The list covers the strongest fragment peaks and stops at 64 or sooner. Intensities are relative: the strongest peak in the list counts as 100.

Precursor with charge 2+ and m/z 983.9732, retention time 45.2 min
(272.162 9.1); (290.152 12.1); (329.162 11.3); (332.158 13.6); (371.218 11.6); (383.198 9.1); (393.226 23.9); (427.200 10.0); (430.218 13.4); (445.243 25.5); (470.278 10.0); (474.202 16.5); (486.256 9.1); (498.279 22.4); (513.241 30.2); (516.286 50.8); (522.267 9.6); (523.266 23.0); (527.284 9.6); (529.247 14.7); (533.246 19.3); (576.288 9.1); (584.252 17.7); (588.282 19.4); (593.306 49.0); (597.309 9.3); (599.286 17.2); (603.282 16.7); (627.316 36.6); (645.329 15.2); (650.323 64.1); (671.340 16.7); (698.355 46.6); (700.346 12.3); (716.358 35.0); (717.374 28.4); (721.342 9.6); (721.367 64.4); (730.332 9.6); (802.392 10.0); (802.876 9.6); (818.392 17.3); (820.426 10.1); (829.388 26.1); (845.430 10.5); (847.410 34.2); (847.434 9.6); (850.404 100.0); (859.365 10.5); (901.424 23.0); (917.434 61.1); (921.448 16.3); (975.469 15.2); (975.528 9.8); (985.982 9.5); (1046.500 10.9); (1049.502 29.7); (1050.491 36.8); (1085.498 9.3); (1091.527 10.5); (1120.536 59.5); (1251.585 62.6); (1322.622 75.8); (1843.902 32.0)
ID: TVMLAEAMAQAEAGAEAFR [99%]
Mods: none
Calculated monoisotopic mass: 1965.9288 Da
Mass error: +1.5 ppm
Matched intensity: 60%
Bond coverage: 14 of 18
Protein's organism: Caulobacter vibrioides
Order taken from the database: T1-M3, A17-R19
What each peak is:
393.226 → y3+ +AFR
522.267 → y4+ +E
593.306 → y5+ +A
650.323 → y6+ +G
721.367 → y7+ +A
850.404 → y8+ +E
921.448 → y9+ +A
1049.502 → y10+ +Q
1120.536 → y11+ +A
1251.585 → y12+ +M
1322.622 → y13+ +A
818.392 → y16++ +LAE
332.158 → b3+ +TVM
445.243 → b4+ +L
516.286 → b5+ +A
645.329 → b6+ +E
716.358 → b7+ +A
847.410 → b8+ +M
1046.500 → b10+ +AQ
576.288 → y5-NH3+
498.279 → b5-H2O+
627.316 → b6-H2O+
698.355 → b7-H2O+
829.388 → b8-H2O+
975.469 → precursor-NH3++

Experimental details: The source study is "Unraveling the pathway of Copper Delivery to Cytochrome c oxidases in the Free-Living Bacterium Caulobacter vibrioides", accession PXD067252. The sample originates from Caulobacter vibrioides NA1000. Recorded for this sample: strain: NA1000; material: whole cells. The digestion used trypsin. The experiment used timsTOF Pro as its mass spectrometer.